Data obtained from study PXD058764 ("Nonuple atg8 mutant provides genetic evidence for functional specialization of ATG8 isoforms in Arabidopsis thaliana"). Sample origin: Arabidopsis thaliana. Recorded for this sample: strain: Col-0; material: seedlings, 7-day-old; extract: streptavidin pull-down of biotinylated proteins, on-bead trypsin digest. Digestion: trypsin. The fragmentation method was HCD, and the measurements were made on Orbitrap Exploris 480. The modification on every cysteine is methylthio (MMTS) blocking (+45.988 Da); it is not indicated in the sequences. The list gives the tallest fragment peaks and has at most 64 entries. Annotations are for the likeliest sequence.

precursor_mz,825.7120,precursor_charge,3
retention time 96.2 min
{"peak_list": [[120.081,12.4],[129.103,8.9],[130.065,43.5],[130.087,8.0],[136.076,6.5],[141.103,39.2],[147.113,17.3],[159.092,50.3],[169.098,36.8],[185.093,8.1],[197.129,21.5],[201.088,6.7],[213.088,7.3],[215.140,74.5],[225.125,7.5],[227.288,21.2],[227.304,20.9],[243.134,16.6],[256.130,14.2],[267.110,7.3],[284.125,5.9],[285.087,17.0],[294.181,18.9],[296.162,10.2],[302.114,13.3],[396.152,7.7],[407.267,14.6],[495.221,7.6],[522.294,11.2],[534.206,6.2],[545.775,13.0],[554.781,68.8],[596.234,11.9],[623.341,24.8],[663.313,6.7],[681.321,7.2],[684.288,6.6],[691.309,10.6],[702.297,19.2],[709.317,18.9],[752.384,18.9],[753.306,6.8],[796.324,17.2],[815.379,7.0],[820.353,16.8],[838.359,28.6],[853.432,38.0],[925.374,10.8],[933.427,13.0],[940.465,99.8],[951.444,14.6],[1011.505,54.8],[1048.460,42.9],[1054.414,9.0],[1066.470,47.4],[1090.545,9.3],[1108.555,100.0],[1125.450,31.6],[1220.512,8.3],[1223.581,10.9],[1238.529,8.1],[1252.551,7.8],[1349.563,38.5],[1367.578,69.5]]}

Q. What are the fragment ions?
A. y10 1108.555; y8 940.465; a2 215.140; b11 1367.578; y10^2 554.781; y9 1011.505; imm W 159.092; b9 1066.470; b9-H2O 1048.460; int(PA-CO) 141.103; b11-H2O 1349.563; y7 853.432; int(PA) 169.098; b7 838.359; y5 623.341; y6 752.384; y2 294.181; b6 709.317; y1 147.113; b7-H2O 820.353; b2 243.134; y3 407.267; b8 951.444; int(PAS) 256.130; int(DW) 302.114; y10-H2O^2 545.775; b8-H2O 933.427; imm F 120.081; y4 522.294; y11 1223.581; b6-H2O 691.309; b3-H2O 296.162; y10-H2O 1090.545; y1-H2O 129.103; int(DP-CO) 185.093; y1-NH3 130.087; b10 1252.551; int(EEH) 396.152; int(HELD) 495.221; b2-H2O 225.125; int(EH) 267.110; int(DP) 213.088; a6 681.321; int(AE) 201.088; b11^2 684.288; int(DPA) 284.125

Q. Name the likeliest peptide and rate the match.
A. EIAEEHELDWDPASTETDLFK
Estimated confidence: confident

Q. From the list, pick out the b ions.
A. b2, b6, b7, b8, b9, b10 and b11.

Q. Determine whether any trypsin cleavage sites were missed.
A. Missed sites: 0.